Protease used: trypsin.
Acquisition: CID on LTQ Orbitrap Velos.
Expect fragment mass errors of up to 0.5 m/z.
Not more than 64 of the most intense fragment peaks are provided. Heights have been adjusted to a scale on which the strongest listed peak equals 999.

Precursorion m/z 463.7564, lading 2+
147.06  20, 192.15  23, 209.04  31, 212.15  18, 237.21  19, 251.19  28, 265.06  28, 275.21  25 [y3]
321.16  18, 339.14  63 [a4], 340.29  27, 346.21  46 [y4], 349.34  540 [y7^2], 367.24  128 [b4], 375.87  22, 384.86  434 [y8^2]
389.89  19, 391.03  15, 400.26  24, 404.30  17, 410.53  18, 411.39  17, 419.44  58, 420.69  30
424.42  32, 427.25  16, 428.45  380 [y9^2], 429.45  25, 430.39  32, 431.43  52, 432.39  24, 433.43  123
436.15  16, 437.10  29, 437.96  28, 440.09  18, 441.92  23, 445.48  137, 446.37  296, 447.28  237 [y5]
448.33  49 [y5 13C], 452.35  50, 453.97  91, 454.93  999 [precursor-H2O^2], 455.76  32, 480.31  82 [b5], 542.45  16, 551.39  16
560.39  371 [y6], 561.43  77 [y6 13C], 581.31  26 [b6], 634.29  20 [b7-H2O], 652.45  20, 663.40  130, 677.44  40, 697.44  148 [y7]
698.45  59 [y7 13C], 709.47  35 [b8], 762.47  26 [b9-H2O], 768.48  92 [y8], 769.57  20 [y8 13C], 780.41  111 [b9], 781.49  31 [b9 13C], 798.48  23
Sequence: ASAHLTAGAK
Match probability: 99%
Modifications: none
Elemental formula: C39H67N13O13
Neutral mass: 925.498 Da